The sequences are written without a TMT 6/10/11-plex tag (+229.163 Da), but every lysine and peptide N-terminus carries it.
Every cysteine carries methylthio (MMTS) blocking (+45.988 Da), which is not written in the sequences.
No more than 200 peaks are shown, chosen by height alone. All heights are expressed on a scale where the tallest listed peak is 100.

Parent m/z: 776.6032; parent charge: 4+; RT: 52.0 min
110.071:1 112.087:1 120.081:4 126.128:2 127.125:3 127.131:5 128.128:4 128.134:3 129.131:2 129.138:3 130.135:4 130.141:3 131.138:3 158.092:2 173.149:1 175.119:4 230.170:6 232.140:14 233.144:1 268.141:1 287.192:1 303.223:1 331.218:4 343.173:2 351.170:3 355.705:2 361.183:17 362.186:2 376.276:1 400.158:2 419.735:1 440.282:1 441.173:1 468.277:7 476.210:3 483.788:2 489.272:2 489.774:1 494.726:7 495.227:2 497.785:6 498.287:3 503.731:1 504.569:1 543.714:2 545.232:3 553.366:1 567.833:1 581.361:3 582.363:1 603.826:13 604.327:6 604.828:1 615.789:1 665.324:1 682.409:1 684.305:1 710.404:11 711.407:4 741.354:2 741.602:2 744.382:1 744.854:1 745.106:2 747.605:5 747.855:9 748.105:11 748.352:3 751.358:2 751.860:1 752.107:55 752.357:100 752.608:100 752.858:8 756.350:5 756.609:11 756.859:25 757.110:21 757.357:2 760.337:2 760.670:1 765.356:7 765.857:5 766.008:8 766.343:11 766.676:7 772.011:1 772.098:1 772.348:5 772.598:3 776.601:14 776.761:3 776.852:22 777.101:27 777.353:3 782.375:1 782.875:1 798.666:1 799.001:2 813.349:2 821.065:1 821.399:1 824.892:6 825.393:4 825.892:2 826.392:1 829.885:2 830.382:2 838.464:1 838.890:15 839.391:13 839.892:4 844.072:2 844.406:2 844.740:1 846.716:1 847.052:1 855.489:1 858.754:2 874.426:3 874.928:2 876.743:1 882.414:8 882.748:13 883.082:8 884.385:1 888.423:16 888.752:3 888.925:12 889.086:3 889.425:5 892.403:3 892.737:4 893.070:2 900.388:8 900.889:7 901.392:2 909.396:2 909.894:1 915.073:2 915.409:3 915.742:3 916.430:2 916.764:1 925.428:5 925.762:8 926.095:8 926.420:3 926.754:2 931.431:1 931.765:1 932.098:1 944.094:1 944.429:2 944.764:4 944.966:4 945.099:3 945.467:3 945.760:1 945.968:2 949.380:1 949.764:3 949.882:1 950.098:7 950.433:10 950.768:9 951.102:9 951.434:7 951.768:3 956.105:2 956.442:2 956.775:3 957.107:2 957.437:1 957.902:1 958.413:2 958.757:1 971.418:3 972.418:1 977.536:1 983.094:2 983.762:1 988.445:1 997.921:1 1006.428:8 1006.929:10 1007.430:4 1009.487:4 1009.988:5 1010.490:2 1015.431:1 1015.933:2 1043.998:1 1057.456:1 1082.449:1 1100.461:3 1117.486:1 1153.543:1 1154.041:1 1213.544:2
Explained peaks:
110.071 immonium H
112.087 immonium R-NH3
120.081 immonium F
126.128 reporter
127.125 reporter
127.131 reporter
128.128 reporter
128.134 reporter
129.131 reporter
129.138 reporter
130.135 reporter
130.141 reporter
131.138 reporter
158.092 y1-NH3
175.119 y1
230.170 tag ion
232.140 y2
233.144 y2 iso1
303.223 a1
331.218 b1
343.173 y3-H2O
351.170 y6-H3PO4 2+
355.705 b4 2+
361.183 y3
362.186 y3 iso1
400.158 y6 2+
419.735 b5 2+
440.282 a2
468.277 b2
476.210 y4
489.272 b6-NH3 2+
489.774 b6-NH3 2+ iso1
494.726 y9-H3PO4 2+
495.227 y9-H3PO4 2+ iso1
497.785 b6 2+
498.287 b6 2+ iso1
543.714 y9 2+
545.232 y5-H3PO4
553.366 a3
581.361 b3
582.363 b3 iso1
603.826 b8 2+
604.327 b8 2+ iso1
604.828 b8 2+ iso2
615.789 y11-H3PO4 2+
665.324 y12-H3PO4 2+
682.409 a4
710.404 b4
711.407 b4 iso1
752.107 prec-H3PO4 4+
752.357 prec-H3PO4 4+ iso1
752.608 prec-H3PO4 4+ iso2
752.858 prec-H3PO4 4+ iso3
756.350 b11-H2O 2+
765.356 b11 2+
765.857 b11 2+ iso1
772.098 prec-H2O 4+
772.348 prec-NH3 4+
772.598 prec-NH3 4+ iso1
776.601 prec 4+
776.852 prec 4+ iso1
777.101 prec 4+ iso2
777.353 prec 4+ iso3
782.375 y14-H3PO4 2+
782.875 y14-H3PO4 2+ iso1
798.666 y20 3+
799.001 y20 3+ iso1
821.065 b19 3+
821.399 b19 3+ iso1
829.885 b12-H2O 2+
830.382 b12-H2O 2+ iso1
838.464 b5
838.890 b12 2+
839.391 b12 2+ iso1
839.892 b12 2+ iso2
888.423 b13 2+
888.925 b13 2+ iso1
889.425 b13 2+ iso2
900.388 y16-H3PO4 2+
900.889 y16-H3PO4 2+ iso1
901.392 y16-H3PO4 2+ iso2
915.073 b21 3+
915.409 b21 3+ iso1
915.742 b21 3+ iso2
944.966 b14 2+
945.467 b14 2+ iso1
945.968 b14 2+ iso2
949.380 y16 2+
949.882 y16 2+ iso1
957.902 y17-H3PO4 2+
977.536 b6-NH3
988.445 y9-H3PO4
1006.428 y18-H3PO4 2+
1006.929 y18-H3PO4 2+ iso1
1007.430 y18-H3PO4 2+ iso2
1009.487 b15 2+
1009.988 b15 2+ iso1
1010.490 b15 2+ iso2
1043.998 b16-H2O 2+
1117.486 y10-H3PO4
Best match: THIEQRPDCSSFVIESAERS(ph)DEGR
Match confidence: strong, 95%
Mods: phosphorylation on S20; Elemental formula: C121[13C]4H201N37[15N]O48PS2; Cleavages seen: 18 of 23; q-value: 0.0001; Source protein: Myosin-binding protein C, fast-type (Mybpc2, Q5XKE0); Location: 587-610; Species: Mus musculus

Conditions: The sample was prepared from Mus musculus. Sample details: strain: C57BL/6J; material: quadriceps muscle; extract: TiO2 phosphopeptide enrichment (acetyl-lysine flow-through); sex: male; mixed groups: young, aged, aged + Corylin, pooled reference. The digestion used trypsin. Measured on Orbitrap Fusion Lumos.